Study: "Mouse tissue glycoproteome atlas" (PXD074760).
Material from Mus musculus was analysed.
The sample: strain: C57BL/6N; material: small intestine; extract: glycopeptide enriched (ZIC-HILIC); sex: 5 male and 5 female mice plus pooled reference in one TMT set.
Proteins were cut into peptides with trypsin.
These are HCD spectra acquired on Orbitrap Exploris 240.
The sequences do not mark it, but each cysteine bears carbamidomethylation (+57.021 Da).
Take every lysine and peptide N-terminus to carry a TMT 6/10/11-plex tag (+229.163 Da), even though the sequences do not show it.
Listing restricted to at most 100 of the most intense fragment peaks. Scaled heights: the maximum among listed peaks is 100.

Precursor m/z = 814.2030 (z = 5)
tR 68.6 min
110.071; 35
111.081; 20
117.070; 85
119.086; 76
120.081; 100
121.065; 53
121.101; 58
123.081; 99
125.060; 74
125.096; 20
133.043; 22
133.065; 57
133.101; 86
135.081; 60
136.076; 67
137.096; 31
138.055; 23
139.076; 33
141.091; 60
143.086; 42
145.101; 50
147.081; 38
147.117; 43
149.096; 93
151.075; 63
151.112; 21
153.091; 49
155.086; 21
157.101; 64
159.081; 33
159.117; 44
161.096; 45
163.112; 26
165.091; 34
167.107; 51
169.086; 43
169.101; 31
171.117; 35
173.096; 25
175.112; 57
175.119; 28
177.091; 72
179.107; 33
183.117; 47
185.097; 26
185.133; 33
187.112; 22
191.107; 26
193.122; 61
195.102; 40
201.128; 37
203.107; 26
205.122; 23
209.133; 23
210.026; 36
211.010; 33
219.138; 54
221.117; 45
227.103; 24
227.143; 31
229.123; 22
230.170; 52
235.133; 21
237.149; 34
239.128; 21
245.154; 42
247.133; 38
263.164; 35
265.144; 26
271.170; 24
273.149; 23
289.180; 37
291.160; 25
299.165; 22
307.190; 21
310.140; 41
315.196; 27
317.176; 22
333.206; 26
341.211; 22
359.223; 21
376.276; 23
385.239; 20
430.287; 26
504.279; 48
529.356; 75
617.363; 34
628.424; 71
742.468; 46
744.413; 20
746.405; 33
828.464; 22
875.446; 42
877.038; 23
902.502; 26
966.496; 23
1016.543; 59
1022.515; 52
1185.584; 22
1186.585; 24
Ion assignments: 175.119: y1 | 504.279: y4 | 617.363: y5 | 746.405: y6 | 875.446: y7 | 1022.515: y8 | 1185.584: y9 | 828.464: y11(2+) | 430.287: b2 | 529.356: b3 | 628.424: b4 | 742.468: b5 | 902.502: b6 | 1016.543: b7 | 120.081: imm. F | 133.043: imm. C(cam) | 136.076: imm. Y | 230.170: cleaved tag | 1186.585: y9 isotope
Peptide call: TVVVNCNPETVSTDFDECDKLYFEELSLER
Certainty: 0.90
Not ruled out: nothing close
Modified residues: only the fixed ones | Theoretical neutral mass: 4065.9593 Da | Backbone bonds with an ion: 14 of 29 | Taxon: Mus musculus | Neutral mass: 4065.979 Da | Order not fixed by the main ion series: T1-V2, P8-D19, K20-L21, S27-E29